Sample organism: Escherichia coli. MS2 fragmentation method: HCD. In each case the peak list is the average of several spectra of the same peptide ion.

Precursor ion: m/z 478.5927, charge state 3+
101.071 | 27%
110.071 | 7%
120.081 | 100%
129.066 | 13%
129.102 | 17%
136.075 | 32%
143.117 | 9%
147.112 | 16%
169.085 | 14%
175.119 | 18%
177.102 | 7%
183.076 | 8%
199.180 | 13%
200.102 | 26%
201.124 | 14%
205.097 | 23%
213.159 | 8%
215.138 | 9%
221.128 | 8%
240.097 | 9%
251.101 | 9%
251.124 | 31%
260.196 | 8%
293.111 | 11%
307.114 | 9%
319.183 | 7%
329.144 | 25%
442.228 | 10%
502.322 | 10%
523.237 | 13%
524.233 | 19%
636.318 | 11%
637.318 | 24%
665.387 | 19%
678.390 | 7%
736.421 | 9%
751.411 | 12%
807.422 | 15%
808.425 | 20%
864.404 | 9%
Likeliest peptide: AQEIQQAYELIK
Confidence: 99%
Alternative assignments: -
Modifications: none | Explained intensity: 31% | Cleavages seen: 8 of 11 | From protein: Co-chaperone protein DjlA (djlA, P31680) | Location: 254-265 | Species: Escherichia coli
Fragment assignments:
147.112 → y1
260.196 → y2
502.322 → y4
665.387 → y5
736.421 → y6
200.102 → b2
329.144 → b3
442.228 → b4
129.102 → y1-H2O
183.076 → b2-NH3
101.071 → immonium Q
136.075 → immonium Y